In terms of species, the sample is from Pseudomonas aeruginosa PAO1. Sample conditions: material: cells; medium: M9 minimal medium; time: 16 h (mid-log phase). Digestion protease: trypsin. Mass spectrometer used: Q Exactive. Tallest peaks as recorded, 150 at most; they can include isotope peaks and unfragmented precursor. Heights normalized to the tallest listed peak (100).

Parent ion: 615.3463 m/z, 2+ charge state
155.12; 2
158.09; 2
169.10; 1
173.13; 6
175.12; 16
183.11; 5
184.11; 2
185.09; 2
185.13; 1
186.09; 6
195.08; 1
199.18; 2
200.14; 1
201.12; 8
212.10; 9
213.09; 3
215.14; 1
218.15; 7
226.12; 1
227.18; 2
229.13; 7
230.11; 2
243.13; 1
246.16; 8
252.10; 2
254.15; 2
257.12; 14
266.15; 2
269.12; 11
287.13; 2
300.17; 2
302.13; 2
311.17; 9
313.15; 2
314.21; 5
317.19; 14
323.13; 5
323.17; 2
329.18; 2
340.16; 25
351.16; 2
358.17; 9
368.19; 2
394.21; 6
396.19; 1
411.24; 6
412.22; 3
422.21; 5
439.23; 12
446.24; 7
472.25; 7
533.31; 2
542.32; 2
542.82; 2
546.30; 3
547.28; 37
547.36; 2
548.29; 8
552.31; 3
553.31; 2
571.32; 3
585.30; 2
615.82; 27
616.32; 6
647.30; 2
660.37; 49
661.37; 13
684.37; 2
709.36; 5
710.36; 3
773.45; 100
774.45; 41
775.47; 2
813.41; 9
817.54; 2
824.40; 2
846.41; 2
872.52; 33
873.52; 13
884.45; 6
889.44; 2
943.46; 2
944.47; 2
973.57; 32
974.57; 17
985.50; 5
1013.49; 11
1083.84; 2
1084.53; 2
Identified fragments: 175.12 = y1 +R, 246.16 = y2 +A, 317.19 = y3 +A, 446.24 = y4 +E, 547.28 = y5 +T, 660.37 = y6 +I, 773.45 = y7 +L, 872.52 = y8 +V, 973.57 = y9 +T, 257.12 = b3 +AGQ, 358.17 = b4 +T, 158.09 = y1-NH3, 300.17 = y3-NH3, 571.32 = y11-NH3^2, 340.16 = b4-H2O, 439.23 = b5-H2O, 552.31 = b6-H2O, 229.13 = a3, 173.13 = int. TV-CO, 183.11 = int. TV-H2O, 186.09 = int. GQ, 199.18 = int. LI-CO, 201.12 = int. TV, 212.10 = int. QT-H2O, 215.14 = int. IT, 227.18 = int. LI, 230.11 = int. QT, 269.12 = int. GQT-H2O, 287.13 = int. GQT, 302.13 = int. TEA, 311.17 = int. QTV-H2O, 314.21 = int. TVL, 329.18 = int. QTV, 548.29 = y5 isotope, 553.31 = b6-H2O isotope, 661.37 = y6 isotope, 774.45 = y7 isotope, 873.52 = y8 isotope, 974.57 = y9 isotope
Best hit: AGQTVLITEAAR (99%)
Calculated monoisotopic mass: 1228.6776 Da; Mass error: +0.4 ppm; Share of listed intensity explained: 76%; Backbone bonds with an ion: 9 of 11; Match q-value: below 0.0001; Species: Pseudomonas aeruginosa; Observed mass: 1228.678 Da; Residues the ladder does not order: A1-Q3